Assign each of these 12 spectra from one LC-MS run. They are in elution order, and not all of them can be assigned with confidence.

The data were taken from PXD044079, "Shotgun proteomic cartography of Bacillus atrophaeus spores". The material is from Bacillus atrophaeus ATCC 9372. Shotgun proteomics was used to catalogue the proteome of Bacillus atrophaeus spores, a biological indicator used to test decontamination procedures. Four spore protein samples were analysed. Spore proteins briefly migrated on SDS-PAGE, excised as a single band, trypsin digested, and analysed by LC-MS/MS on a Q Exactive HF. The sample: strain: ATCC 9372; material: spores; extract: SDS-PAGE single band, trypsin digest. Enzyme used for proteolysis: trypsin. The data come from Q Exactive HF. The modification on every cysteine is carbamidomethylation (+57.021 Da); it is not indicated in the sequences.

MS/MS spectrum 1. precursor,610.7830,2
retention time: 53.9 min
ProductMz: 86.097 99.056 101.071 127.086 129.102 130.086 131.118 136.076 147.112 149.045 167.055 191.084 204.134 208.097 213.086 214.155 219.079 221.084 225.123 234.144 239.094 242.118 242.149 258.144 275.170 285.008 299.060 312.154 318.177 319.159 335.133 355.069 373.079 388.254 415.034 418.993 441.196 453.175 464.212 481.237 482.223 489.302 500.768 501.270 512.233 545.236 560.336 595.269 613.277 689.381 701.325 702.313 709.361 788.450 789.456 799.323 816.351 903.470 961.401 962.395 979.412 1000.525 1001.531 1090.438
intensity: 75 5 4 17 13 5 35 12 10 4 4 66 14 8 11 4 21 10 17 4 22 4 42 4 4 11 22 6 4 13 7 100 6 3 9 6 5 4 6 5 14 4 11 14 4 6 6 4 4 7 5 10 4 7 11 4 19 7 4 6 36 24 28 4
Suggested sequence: LQYNGYYN(+0.98)GK
Est. probability: 80%
Also possible: LQYN(+0.98)GYYNGK, probability 20%
The site of the modification is ambiguous.
Neutral mass: 1219.551 Da
Ion assignments (first sequence): imm L/I (86.097), b2 (242.149), y8 (979.412), y7 (816.351), b2-NH3 (225.123), y2 (204.134), y4 (482.223), y3 (319.159), y1-H2O (129.102), imm Y (136.076), y6 (702.313), y1 (147.112), int YNG (335.133), y4-H2O (464.212), y8-NH3 (962.395), y1-NH3 (130.086), imm Q (101.071), a2 (214.155), y9-NH3 (1090.438), y7-NH3 (799.323)

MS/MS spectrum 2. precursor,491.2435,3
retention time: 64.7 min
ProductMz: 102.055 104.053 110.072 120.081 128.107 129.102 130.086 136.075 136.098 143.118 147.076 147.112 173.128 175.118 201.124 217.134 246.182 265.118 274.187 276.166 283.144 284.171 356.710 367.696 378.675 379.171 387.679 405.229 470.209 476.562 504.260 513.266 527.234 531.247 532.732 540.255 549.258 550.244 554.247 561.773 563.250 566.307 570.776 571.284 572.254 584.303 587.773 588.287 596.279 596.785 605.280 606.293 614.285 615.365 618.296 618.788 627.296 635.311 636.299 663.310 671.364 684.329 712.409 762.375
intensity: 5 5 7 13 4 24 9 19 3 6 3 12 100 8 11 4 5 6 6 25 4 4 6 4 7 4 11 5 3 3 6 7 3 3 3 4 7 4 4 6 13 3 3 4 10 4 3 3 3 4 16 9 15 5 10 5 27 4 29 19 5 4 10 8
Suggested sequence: SIMDGTIVKNEVK and a calcium ion in place of two protons (+37.947 Da), position not fixed by the fragments
Est. probability: 40%
Neutral mass: 1470.709 Da
Ion assignments: a2 (173.128), y11²⁺ (636.299), y11-H2O²⁺ (627.296), y1-H2O (129.102), b12²⁺ (663.310), y1 (147.112), b2 (201.124), y1-NH3 (130.086), y9²⁺ (513.266), y9-H2O²⁺ (504.260), y10-H2O²⁺ (561.773), y2 (246.182), imm M (104.053), y12-NH3²⁺ (684.329), y10²⁺ (570.776)

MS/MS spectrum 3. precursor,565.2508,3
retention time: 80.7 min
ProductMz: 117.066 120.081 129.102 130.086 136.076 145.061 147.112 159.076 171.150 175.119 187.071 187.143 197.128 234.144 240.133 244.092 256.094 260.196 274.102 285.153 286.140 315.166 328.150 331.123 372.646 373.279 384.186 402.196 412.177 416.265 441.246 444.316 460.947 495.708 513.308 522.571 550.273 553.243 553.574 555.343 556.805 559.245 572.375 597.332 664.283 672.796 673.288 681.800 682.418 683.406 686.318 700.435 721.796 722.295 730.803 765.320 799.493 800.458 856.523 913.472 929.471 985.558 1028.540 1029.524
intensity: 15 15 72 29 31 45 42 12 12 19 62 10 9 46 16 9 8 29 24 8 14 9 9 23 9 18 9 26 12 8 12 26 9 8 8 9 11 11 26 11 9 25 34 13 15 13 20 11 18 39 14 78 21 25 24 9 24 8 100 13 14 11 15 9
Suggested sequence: EGFVRDVEFVEDSK + a calcium ion in place of two protons (+37.947 Da) (site open)
Est. probability: 40%
Neutral mass: 1692.731 Da
Ion assignments: y1-H2O (129.102), b2 (187.071), y2 (234.144), y1 (147.112), y1-NH3 (130.086), b12-NH3²⁺ (722.295), b12²⁺ (730.803), b12-H2O²⁺ (721.796), b11²⁺ (673.288), b11-H2O²⁺ (664.283), imm F (120.081), b6-H2O (686.318), a2 (159.076), b13-H2O²⁺ (765.320), y8²⁺ (495.708)

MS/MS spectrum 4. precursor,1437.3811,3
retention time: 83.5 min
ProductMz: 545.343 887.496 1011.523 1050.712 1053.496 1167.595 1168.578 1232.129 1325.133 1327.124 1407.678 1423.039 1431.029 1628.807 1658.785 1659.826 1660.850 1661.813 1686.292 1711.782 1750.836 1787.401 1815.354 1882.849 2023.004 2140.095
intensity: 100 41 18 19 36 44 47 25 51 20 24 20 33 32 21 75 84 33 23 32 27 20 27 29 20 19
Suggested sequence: TATYLMKEDNQTVYGMKPSQPHKPLQSMTDINDGLISR with an M+2 precursor
Est. probability: 40%
Also possible: TATYLMKEDN(+0.98)QTVYGMKPSQPHKPLQSMTDINDGLISR with an M+1 precursor, probability 15%; TATYLMKEDNQ(+0.98)TVYGMKPSQPHKPLQSMTDINDGLISR with an M+1 precursor, probability 5%
The 1 Da shift has two readings: isotope or deamidation.
Neutral mass: 4309.121 Da (M+2 peak)
Ion assignments (first sequence): y5 (545.343), y15 (1659.826), b23²⁺ (1325.133), y21²⁺ (1167.595), y8 (887.496), b9 (1053.496), precursor-NH3³⁺ (1431.029), b14 (1658.785), y18²⁺ (1011.523)

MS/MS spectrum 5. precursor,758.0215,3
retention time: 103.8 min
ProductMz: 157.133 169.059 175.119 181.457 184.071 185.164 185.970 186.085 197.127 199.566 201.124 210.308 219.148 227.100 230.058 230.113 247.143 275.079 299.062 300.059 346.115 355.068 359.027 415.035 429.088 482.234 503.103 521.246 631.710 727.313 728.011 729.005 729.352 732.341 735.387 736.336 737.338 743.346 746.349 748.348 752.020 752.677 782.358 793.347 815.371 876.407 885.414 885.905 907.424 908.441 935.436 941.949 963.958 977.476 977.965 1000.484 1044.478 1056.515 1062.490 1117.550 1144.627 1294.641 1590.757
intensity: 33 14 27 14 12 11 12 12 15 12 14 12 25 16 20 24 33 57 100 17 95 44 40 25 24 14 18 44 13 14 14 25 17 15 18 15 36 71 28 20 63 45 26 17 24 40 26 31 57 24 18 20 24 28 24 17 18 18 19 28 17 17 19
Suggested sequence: CNALGKPVITATQMLDSMQR with a calcium ion in place of two protons (+37.947 Da) (unlocalised)
Est. probability: 40%
Neutral mass: 2271.043 Da
Ion assignments: b3 (346.115), precursor-H2O³⁺ (752.020), b2 (275.079), y16²⁺ (907.424), y4 (521.246), b16²⁺ (876.407), y1 (175.119), y17²⁺ (963.958), y19²⁺ (1056.515)

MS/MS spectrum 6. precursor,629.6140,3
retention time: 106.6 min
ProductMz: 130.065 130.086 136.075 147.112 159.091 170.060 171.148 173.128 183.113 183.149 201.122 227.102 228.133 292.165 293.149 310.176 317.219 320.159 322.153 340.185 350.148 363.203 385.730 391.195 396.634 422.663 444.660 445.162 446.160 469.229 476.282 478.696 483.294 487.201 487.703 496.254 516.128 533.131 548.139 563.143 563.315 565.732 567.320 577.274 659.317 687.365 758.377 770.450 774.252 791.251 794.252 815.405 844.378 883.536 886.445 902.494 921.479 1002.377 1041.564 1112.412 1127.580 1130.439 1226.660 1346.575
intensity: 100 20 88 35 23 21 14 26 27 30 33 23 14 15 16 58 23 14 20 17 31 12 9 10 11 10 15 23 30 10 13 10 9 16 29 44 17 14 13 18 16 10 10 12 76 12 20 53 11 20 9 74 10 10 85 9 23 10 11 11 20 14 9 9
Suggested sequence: DGSLHVEPIAGVYWYK with an iron(III) ion in place of three protons (+52.911 Da); the site is not settled
Est. probability: 90%
Neutral mass: 1885.820 Da
Ion assignments: imm Y (136.075), y7 (886.445), y4 (659.317), y6 (815.405), y2 (310.176), y3 (496.254), y1 (147.112), imm W (159.091), y5 (758.377), b7 (791.251), y1-NH3 (130.086), b5 (563.143), int EPI (340.185), y2-NH3 (293.149), b8²⁺ (444.660), y2-H2O (292.165), int AGV (228.133), int GVY (320.159), int AGVY (391.195)

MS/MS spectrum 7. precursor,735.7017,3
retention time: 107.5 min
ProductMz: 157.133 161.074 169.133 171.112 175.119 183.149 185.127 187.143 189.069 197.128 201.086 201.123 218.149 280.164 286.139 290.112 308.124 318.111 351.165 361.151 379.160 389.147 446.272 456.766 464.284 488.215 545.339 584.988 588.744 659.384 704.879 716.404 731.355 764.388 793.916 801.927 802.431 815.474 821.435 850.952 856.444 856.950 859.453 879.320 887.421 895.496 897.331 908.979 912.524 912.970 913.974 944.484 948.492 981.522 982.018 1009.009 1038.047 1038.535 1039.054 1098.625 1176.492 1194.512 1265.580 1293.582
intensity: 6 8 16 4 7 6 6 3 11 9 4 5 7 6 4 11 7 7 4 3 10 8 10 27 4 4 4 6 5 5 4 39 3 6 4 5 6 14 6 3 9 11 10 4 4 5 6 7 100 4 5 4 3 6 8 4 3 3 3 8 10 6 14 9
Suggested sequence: GMEAVDQGSPISVPVGNVTLGR + a sodium ion in place of a proton (+21.982 Da) (site open)
Est. probability: 90%
Neutral mass: 2204.083 Da
Ion assignments: y9 (912.524), y7 (716.404), y9²⁺ (456.766), int VP-CO (169.133), a13 (1265.580), y8 (815.474), b2 (189.069), a3 (290.112), y17²⁺ (859.453), y4 (446.272), b12-H2O (1176.492), int VP (197.128), b13 (1293.582), b4 (389.147), a2 (161.074), y11 (1098.625), int AVD(+21.98) (308.124), y1 (175.119), b3 (318.111), y18²⁺ (908.979), b12 (1194.512), b9 (897.331), y6 (659.384), y9-NH3 (895.496), int IS (201.123), y20²⁺ (1009.009), b5 (488.215), b9-H2O (879.320), int AV (171.112), int EA (201.086), y5 (545.339), a4 (361.151)

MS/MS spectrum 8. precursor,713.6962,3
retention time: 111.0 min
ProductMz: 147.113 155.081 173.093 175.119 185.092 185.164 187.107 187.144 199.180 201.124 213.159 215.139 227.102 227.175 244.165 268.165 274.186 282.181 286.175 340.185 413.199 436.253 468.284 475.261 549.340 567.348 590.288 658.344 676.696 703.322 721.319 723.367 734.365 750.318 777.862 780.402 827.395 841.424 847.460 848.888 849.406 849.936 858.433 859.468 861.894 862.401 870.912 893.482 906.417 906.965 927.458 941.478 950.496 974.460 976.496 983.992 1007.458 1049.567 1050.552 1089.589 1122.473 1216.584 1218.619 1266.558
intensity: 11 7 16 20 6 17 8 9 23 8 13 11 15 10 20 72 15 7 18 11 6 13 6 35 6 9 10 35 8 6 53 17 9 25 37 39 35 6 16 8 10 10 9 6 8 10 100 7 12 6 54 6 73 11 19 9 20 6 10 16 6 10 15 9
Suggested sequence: ATIISVIPSIDTGVCDAQTR + a sodium ion in place of a proton (+21.982 Da) (site open)
Est. probability: 90%
Neutral mass: 2138.067 Da
Ion assignments: y16²⁺ (870.912), b3-H2O (268.165), y17²⁺ (927.458), y13²⁺ (721.319), y14²⁺ (777.862), y15²⁺ (827.395), y4 (475.261), y6 (750.318), int II-CO (199.180), y1 (175.119), y9 (1007.458), b3 (286.175), int VI-CO (185.164), b2 (173.093), int VI (213.159), int TI (215.139), y5 (590.288), y16-NH3²⁺ (862.401), int II (227.175), int TI-CO (187.144), y18²⁺ (983.992), b6-H2O (567.348), int IS (201.124), int SV (187.107), b2-H2O (155.081), b5-H2O (468.284), int PS (185.092)

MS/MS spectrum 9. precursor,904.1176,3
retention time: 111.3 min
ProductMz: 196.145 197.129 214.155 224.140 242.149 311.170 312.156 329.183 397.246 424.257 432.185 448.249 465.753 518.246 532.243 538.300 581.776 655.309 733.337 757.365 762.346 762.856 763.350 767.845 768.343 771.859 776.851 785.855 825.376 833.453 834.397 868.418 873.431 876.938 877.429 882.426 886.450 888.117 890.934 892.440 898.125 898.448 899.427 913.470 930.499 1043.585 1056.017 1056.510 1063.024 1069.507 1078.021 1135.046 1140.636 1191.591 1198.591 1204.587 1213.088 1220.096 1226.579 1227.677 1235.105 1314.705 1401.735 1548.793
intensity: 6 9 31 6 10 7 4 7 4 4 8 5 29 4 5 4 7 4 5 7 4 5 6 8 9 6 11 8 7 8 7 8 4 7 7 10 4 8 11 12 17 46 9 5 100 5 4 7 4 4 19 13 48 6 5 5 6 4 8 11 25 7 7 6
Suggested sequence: QISINPGDTVVFSSSPIPGNTISVSR with a calcium ion in place of two protons (+37.947 Da) (unlocalised)
Est. probability: 90%
Neutral mass: 2709.331 Da
Ion assignments: y9 (930.499), y11 (1140.636), precursor-NH3³⁺ (898.448), a2 (214.155), y9²⁺ (465.753), y24²⁺ (1235.105), y21²⁺ (1078.021), precursor-H2O³⁺ (898.125), y22²⁺ (1135.046), y12 (1227.677), b2 (242.149), y8 (833.453), y24-NH3²⁺ (1226.579), b3-H2O (311.170), b3 (329.183), y14 (1401.735), y13 (1314.705), b2-H2O (224.140), y23²⁺ (1191.591), y15 (1548.793), y10 (1043.585), y9-NH3 (913.470), y4 (448.249), b5-H2O (538.300), b4-H2O (424.257), y21-NH3²⁺ (1069.507), b3-NH3 (312.156)

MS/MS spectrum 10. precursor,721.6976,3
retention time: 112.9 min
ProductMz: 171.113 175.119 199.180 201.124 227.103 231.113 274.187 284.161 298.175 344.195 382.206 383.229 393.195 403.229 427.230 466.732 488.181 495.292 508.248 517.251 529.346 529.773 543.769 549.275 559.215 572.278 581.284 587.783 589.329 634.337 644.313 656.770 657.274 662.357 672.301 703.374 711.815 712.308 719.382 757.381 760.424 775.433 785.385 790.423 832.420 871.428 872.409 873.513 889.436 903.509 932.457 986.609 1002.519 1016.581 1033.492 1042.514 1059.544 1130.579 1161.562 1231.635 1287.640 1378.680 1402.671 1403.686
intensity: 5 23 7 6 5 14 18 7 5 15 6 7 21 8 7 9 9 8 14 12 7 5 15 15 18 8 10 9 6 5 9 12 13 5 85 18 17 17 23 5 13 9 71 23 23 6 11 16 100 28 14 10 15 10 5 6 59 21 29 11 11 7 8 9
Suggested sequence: M(+15.99)SGVD(-18.01)AIIFTAGIGENSVEVR
Est. probability: 55%
Also possible: M(+15.99)S(-18.01)GVDAIIFTAGIGENSVEVR, probability 35%
The site of the modification is ambiguous.
Neutral mass: 2162.071 Da
Ion assignments (first sequence): y8 (889.436), b7 (672.301), b8 (785.385), y10 (1059.544), b12 (1161.562), y1 (175.119), y7 (832.420), y11 (1130.579), b6 (559.215), y6 (703.374), y2 (274.187), y9 (1002.519), b9 (932.457), y12 (1231.635), y8-NH3 (872.409), b5 (488.181), y3 (403.229), y13 (1378.680), y5 (589.329), y8-H2O (871.428), y10-NH3 (1042.514), int GI (171.113), b10 (1033.492)

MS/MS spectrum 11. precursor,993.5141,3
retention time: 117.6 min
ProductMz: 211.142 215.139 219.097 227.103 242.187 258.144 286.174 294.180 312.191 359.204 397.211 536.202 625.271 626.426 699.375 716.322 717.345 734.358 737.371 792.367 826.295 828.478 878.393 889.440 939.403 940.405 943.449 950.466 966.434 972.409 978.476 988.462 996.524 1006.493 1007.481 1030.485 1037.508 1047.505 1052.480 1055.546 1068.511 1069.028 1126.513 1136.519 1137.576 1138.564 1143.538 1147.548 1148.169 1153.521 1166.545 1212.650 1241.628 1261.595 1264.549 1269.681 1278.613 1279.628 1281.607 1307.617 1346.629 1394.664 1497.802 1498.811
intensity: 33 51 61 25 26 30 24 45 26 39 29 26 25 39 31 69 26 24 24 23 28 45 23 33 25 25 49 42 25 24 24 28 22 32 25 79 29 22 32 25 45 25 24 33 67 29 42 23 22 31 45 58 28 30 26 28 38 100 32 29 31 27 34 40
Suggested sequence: LKTIAVSDPETIELALQTLKEEYGNAE with an M+3 precursor
Est. probability: 55%
Also possible: LKTIAVSDPETIELALQ(+0.98)TLKEEYGNAE with an M+2 precursor, probability 35%
The 1 Da shift has two readings: isotope or deamidation.
Neutral mass: 2977.520 Da (M+3 peak)
Ion assignments (first sequence): y2 (219.097), b8 (828.478), y21-H2O²⁺ (1166.545), b6 (626.426), y10-NH3 (1136.519), y9 (1052.480), y11 (1281.607), y10 (1153.521), b13²⁺ (699.375), int AVS (258.144), y12 (1394.664), y5-NH3 (536.202), b2 (242.187), y11-NH3 (1264.549), y8 13C (940.405), y8 (939.403), int TIA (286.174)

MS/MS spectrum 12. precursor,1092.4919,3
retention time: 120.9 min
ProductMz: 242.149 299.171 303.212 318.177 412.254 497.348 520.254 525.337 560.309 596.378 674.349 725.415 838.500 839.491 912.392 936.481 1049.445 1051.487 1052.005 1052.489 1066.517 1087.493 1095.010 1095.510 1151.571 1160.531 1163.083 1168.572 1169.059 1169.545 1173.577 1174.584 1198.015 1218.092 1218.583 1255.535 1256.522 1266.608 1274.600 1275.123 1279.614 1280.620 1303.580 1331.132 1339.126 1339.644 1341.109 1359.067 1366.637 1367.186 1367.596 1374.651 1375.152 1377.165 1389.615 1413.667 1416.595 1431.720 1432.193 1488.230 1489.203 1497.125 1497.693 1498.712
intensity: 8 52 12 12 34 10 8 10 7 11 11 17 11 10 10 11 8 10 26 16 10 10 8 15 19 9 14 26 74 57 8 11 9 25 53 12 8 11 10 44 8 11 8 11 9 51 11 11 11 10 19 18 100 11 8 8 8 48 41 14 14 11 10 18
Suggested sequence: unassigned
Neutral mass: 3274.454 Da